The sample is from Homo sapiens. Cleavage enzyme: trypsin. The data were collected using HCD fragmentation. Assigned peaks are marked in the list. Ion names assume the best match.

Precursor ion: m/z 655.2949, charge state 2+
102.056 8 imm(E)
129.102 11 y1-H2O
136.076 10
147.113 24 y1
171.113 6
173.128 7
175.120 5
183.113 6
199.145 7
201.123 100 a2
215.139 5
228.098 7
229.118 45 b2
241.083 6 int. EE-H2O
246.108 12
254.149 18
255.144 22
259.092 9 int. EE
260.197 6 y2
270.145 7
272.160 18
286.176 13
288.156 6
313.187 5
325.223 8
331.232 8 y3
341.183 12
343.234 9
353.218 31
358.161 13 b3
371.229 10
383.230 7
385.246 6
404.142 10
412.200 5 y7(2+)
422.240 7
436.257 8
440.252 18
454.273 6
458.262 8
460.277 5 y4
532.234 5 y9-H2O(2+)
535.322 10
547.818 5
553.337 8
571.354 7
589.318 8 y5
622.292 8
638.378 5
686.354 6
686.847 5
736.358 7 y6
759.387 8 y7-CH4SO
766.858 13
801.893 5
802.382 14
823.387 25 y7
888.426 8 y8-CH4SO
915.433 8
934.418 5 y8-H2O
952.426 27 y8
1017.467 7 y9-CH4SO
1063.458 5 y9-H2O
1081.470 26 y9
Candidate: DLEESM[Oxidation]EEALK
How sure: 0.99
Mods: oxidation on M6
Molecular formula: C53H88N12O24S
Calculated monoisotopic mass: 1308.5755 Da
Mass error: -0.2 ppm
Explained intensity: 49%
Source protein: AT-rich interactive domain-containing protein 4A (ARID4A, P29374)
Location: 423-433